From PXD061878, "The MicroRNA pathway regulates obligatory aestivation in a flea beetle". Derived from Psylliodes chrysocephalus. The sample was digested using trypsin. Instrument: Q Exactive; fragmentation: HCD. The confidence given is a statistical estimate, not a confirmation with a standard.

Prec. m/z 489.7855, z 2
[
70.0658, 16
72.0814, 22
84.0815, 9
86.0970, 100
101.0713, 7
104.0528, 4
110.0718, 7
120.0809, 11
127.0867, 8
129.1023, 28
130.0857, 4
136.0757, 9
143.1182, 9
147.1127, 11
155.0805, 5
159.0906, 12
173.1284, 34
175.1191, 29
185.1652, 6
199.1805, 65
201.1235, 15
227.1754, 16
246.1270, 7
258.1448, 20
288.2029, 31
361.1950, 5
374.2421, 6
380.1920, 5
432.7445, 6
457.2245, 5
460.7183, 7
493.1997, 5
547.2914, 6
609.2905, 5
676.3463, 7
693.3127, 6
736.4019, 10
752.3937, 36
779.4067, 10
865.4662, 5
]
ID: LLSYQNIK (good)
Modified residues: none
Formula: C45H75N11O13
Monoisotopic mass: 977.5546 Da
Backbone bonds with an ion: 3 of 7
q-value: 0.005
Protein: Carboxylic ester hydrolase (PSYICH_LOCUS5101, A0A9P0GAY5)
Ion assignments:
- y1, 147.1127
- y3, 374.2421
- y6, 752.3937
- b2, 227.1754
- y1-H2O, 129.1023
- y1-NH3, 130.0857
- a2, 199.1805
- internal LS-CO, 173.1284
- internal LS, 201.1235
- immonium K-NH3, 84.0815
- immonium L/I, 86.0970
- immonium Q, 101.0713
- immonium Y, 136.0757